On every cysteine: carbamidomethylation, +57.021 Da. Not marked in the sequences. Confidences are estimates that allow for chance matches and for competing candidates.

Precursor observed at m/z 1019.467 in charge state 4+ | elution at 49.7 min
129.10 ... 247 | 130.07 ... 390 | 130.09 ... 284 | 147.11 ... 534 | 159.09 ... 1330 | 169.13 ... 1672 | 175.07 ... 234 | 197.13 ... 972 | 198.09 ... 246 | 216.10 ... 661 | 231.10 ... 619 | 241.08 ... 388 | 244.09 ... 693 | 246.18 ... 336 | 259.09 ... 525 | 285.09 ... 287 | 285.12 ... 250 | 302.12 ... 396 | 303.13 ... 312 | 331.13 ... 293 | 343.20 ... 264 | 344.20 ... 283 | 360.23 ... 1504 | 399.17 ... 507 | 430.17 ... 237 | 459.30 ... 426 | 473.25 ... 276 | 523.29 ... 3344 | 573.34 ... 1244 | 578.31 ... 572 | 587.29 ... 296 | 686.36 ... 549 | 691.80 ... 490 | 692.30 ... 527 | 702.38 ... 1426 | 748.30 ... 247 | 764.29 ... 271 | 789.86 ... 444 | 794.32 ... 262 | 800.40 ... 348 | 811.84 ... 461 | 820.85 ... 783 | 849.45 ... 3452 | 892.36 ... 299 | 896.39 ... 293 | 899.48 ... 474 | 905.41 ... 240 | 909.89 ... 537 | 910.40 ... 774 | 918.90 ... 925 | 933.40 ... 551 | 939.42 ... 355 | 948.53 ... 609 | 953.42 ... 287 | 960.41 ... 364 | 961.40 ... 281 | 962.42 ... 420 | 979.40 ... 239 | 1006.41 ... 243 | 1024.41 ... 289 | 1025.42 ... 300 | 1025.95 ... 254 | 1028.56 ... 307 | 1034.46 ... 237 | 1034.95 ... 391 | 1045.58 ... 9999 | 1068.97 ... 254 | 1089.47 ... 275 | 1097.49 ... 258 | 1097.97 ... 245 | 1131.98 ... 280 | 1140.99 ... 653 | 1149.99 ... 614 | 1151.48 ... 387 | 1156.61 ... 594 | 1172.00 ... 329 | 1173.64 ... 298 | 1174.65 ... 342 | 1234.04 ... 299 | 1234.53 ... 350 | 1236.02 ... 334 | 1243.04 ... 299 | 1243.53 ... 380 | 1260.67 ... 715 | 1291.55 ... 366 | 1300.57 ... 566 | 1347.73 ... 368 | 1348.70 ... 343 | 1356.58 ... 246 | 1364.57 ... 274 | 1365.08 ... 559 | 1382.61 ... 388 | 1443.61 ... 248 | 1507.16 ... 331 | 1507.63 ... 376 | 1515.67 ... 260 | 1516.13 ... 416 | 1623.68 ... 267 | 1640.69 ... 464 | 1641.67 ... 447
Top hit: EEPWDHTEKTEEEPVSGSSGSWDQSSQPVFENVNVK (prob. 0.99)
Chemical formula: C175H256N46O67
Explained intensity: 80%
Bond coverage: 22 of 35
Protein: BRCA1-A complex subunit RAP80 (UIMC1, Q96RL1)
Residues: 180-215
Order not shown by the fragments: P3-H6, T7-E8, K9-E11, P14-V15, G17-S18, S19-S21, D23-Q24
Peak labels: 147.11 = y1+, 246.18 = y2+, 360.23 = y3+, 459.30 = y4+, 573.34 = y5+, 702.38 = y6+, 849.45 = y7+, 948.53 = y8+, 1045.58 = y9+, 523.29 = y9++, 1173.64 = y10+, 1260.67 = y11+, 259.09 = b2+, 794.32 = b6+, 1024.41 = b8+, 1382.61 = b11+, 691.80 = b11++, 1640.69 = b13+, 820.85 = b13++, 918.90 = b15++, 962.42 = b16++, 1034.46 = b18++, 1149.99 = b21++, 1243.04 = b22++, 1364.57 = b24++, 129.10 = y1-H2O+, 130.09 = y1-NH3+, 343.20 = y3-NH3+, 1028.56 = y9-NH3+, 1156.61 = y10-NH3+, 578.31 = y10-H2O++, 241.08 = b2-H2O+, 811.84 = b13-H2O++, 909.89 = b15-H2O++, 953.42 = b16-H2O++, 1068.97 = b19-H2O++, 1097.97 = b20-NH3++, 1140.99 = b21-H2O++, 1234.04 = b22-H2O++, 1234.53 = b22-NH3++, 1291.55 = b23-H2O++, 231.10 = a2+, 169.13 = internal PV-CO, 175.07 = internal SS, 197.13 = internal PV, 198.09 = internal QS-H2O, 216.10 = internal QS, 244.09 = internal DQ, 285.12 = internal QSS-H2O, 302.12 = internal WD, 303.13 = internal QSS, 331.13 = internal DQS, 344.20 = internal PVF, 399.17 = internal PWD, 430.17 = internal WDQ, 587.29 = internal PVFEN, 686.36 = internal PVFENV, 159.09 = immonium W, 692.30 = b11++ iso1, 910.40 = b15-H2O++ iso1, 1034.95 = b18++ iso1, 1174.65 = y10+ iso1, 1365.08 = b24++ iso1

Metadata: organism=Homo sapiens. Proteins were proteolysed with trypsin. Fragmentation used: HCD.